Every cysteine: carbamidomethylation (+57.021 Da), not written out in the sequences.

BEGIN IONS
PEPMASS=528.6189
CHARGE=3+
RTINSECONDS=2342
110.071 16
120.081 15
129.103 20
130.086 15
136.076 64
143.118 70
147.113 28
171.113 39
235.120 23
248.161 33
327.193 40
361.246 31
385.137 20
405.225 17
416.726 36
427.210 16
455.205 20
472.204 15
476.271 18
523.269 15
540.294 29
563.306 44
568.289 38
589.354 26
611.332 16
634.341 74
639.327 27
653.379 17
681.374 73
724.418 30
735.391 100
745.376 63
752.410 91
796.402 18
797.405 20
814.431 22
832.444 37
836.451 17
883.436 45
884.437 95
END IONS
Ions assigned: y1 +K (147.113), y2 +T (248.161), y3 +L (361.246), y4 +D (476.271), y5 +S (563.306), y6 +A (634.341), y7 +T (735.391), y8 +P (832.444), y8^2 (416.726), b4 (455.205), b5 +L (568.289), b6 +L (681.374), b7 +A (752.410), y1-18 (129.103), y1-17 (130.086), y8-18 (814.431), a4 (427.210), a5 (540.294), a6 (653.379), a7 (724.418), internal PH (235.120), internal GPHL (405.225), internal PTASD (472.204), imm. H (110.071), imm. Y (136.076)
First choice: YGPHLLAPTASDLTK
How sure: 99%
Chemical formula: C72H114N18O22; Precursor error: -0.4 ppm; Backbone bonds with an ion: 11 of 14; Order not fixed by the main ion series: Y1-H4

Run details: Origin (species): Fusarium graminearum. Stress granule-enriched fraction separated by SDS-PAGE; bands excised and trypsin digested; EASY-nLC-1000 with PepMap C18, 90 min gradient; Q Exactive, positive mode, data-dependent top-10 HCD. Conditions of this sample: extract: stress granule-enriched fraction. Enzyme used for proteolysis: trypsin. Which instrument? Q Exactive.